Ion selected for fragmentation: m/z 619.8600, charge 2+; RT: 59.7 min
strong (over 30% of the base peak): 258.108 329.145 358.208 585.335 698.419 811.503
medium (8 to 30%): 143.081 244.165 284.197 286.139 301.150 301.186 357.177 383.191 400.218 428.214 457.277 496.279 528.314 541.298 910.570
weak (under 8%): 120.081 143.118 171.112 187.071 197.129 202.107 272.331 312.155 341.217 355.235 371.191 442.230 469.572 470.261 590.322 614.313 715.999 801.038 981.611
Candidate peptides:
* AADAVLLGAVGGPK (confidence 0.99)
Modified residues: none; Monoisotopic mass: 1237.7030 Da; Precursor error: +1.9 ppm; Explained intensity: 91%; Protein: 3-isopropylmalate dehydrogenase (leuB, A0A2K8U746); Residues: 65-78; Organism: Candidatus Thiodictyon; Neutral mass: 1237.705 Da; Stretches of unproven order: P13-K14
Ion assignments: {"143.081": "b2", "143.118": "int AV-28", "171.112": "int AV", "187.071": "int AD", "244.165": "y2", "258.108": "b3", "284.197": "int AVL", "286.139": "int DAV", "301.150": "a4", "301.186": "y3", "329.145": "b4", "341.217": "int LGAV", "355.235": "int LLGA", "357.177": "int ADAV", "358.208": "y4", "400.218": "a5", "428.214": "b5", "457.277": "y5", "528.314": "y6", "541.298": "b6", "585.335": "y7", "698.419": "y8", "811.503": "y9", "910.570": "y10", "981.611": "y11"}

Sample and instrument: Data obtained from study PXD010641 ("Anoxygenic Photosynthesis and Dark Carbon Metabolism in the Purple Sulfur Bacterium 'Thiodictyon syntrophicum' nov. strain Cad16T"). Biological source: Candidatus Thiodictyon syntrophicum str. Cad16. Recorded for this sample: strain: Cad16T; genome: GCA_002813775.1; material: cells from in situ dialysis bag culture; medium: autotrophic Pfennig's medium II; setting: Lake Cadagno chemocline, in situ. The digesting enzyme was trypsin. Which instrument and fragmentation? Q Exactive and HCD.